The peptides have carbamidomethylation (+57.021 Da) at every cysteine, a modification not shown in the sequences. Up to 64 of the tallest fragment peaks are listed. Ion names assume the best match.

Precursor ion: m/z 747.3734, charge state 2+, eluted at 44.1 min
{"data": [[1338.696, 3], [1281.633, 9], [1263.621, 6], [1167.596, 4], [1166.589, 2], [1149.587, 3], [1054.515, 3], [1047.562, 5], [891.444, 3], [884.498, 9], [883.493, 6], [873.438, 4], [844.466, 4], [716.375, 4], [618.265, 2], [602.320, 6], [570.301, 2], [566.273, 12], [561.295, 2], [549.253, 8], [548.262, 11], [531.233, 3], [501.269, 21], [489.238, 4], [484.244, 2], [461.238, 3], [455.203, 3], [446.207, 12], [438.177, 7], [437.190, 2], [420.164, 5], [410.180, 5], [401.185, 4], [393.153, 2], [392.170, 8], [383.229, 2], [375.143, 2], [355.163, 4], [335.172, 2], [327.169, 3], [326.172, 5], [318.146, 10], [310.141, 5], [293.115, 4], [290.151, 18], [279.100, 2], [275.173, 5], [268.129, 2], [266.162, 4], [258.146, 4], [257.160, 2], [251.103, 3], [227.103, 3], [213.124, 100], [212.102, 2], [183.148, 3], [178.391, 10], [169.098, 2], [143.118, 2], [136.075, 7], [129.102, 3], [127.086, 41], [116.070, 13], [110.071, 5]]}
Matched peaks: 110.071 [immonium H], 116.070 [y1+], 136.075 [immonium Y], 213.124 [y2+], 251.103 [int DY-CO], 266.162 [int HK], 279.100 [int DY], 310.141 [y3-NH3+], 326.172 [int PID], 327.169 [y3+], 410.180 [a4+], 420.164 [b4-H2O+], 438.177 [b4+], 489.238 [int PIDY], 548.262 [b5-H2O+], 549.253 [b5-NH3+], 566.273 [b5+], 602.320 [int PIDYL], 873.438 [b8-H2O+], 891.444 [b8+], 1054.515 [b9+], 1149.587 [b10-H2O+], 1167.596 [b10+], 1263.621 [b11-H2O+], 1281.633 [b11+]
Plausible peptides: {"EGNHKPIDYLNPP": "99%"}
Elemental formula: C67H100N18O21
Monoisotopic mass: 1492.7310 Da
Error: +0.8 ppm
Cleavages seen: 7 of 12
Source protein: Arginase-1 (ARG1, P05089)
Position in protein: 309-321
Stretches of unproven order: E1-H4, P6-D8

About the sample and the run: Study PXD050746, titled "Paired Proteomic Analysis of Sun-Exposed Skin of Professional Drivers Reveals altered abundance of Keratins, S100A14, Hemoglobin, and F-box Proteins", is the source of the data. The sample was taken from Homo sapiens. Sample conditions: material: facial skin (microdermabrasion sample). Proteolysis: trypsin. Instrument: Orbitrap Fusion Lumos (fragmentation by HCD).